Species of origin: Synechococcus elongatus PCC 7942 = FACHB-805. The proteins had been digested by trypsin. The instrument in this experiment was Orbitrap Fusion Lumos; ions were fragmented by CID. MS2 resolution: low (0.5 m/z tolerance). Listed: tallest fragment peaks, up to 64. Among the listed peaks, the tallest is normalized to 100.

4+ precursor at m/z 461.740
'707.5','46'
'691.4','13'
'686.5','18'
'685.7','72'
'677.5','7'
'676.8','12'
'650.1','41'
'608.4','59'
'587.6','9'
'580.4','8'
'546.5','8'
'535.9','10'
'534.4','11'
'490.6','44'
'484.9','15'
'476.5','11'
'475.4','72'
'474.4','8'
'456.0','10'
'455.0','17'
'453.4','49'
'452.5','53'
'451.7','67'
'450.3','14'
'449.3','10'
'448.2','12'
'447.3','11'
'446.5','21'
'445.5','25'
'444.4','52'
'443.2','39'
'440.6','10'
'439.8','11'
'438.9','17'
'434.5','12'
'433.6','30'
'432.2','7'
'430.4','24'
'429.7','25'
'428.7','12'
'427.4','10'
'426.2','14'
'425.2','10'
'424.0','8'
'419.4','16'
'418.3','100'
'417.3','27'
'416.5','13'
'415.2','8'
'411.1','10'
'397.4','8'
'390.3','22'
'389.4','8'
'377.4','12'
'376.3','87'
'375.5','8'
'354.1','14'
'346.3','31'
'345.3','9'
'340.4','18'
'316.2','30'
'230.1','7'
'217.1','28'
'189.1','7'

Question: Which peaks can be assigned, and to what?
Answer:
376.3,y1
475.4,y2
546.5,y3
346.3,b3
417.3,b4
580.4,b5
340.4,b6^2
397.4,b7^2
535.9,b9^2
650.1,b11^2
685.7,b12^2
490.6,b13^3
377.4,y1 isotope
476.5,y2 isotope

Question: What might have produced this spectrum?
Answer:
1. HHAAYVNNYNNAVK[+229.1629] (confidence 99%)

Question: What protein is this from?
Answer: Superoxide dismutase [Fe] (sodB, P18655), residues 31 to 44.

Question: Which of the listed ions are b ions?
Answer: b3, b4, b5, b6, b7, b9, b11, b12 and b13.